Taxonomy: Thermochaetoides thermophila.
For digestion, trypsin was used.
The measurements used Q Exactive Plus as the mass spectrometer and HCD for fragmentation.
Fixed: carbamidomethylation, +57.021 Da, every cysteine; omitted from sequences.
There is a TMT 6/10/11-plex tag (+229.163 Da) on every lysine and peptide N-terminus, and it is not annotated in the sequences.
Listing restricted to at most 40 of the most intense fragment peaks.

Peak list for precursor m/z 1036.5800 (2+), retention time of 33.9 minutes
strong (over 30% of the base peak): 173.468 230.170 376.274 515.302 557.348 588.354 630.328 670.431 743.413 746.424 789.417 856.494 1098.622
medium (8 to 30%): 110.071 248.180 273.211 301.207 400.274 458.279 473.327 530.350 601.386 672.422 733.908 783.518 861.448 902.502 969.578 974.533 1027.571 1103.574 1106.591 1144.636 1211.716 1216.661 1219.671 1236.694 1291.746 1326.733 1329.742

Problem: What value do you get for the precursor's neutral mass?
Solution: 2071.145 Da = 2 × (m/z − 1.00728).

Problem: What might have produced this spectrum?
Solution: AVDDILLELDGTPN(+0.98)K - 98%

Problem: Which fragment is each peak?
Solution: 376.274 y1 +K, 588.354 y3 +PN(+0.98), 746.424 y5 +GT, 861.448 y6 +D, 974.533 y7 +L, 1103.574 y8 +E, 1216.661 y9 +L, 1329.742 y10 +L, 301.207 b1 +A, 400.274 b2 +V, 515.302 b3 +D, 630.328 b4 +D, 743.413 b5 +I, 856.494 b6 +L, 969.578 b7 +L, 1098.622 b8 +E, 1211.716 b9 +L, 1326.733 b10 +D, 273.211 a1, 1027.571 parent-H2O++, 230.170 cleaved tag

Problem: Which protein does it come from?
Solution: Enolase (CTHT_0067300, G0SGR6, Chaetomium thermophilum), residues 89 to 103.

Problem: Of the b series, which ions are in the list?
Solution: b1, b2, b3, b4, b5, b6, b7, b8, b9 and b10.

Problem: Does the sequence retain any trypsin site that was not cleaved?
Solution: It has none.

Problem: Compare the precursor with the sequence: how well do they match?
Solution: Compared with the calculated m/z (1036.5800), the error amounts to 0.0 ppm.